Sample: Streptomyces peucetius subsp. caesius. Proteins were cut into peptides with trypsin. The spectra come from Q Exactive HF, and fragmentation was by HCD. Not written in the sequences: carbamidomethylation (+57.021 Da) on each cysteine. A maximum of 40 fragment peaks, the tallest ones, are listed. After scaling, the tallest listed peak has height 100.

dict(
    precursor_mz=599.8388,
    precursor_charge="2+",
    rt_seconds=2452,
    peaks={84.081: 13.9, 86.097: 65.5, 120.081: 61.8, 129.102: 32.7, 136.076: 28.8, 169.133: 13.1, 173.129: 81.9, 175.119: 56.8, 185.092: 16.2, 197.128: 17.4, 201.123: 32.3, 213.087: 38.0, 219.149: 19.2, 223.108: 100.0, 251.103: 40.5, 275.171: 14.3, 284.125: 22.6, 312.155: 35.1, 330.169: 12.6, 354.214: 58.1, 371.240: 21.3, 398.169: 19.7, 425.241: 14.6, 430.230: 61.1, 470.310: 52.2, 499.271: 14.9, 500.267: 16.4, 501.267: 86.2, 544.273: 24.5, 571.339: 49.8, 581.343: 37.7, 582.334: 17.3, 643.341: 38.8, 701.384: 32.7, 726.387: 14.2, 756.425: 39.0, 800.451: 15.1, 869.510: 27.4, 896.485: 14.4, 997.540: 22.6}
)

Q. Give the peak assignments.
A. {"imm(K-NH3)": 84.081, "imm(L/I)": 86.097, "y1-H2O": 129.102, "b2-H2O": 213.087, "int. PAD": 284.125, "b3-H2O": 312.155, "b3": 330.169, "b4-H2O": 425.241, "y4": 430.230, "y5": 544.273, "y6": 643.341, "y7": 756.425, "y8": 869.510}

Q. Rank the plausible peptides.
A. ETVLLVNPADK (confidence 0.99)
Probable second peptide in the scan: SYFVTVPEGAK, charge 2, m/z 599.31; its peaks: b2 251.103, y3 275.171, b3 398.169, y5 501.267, y7 701.384, y8 800.451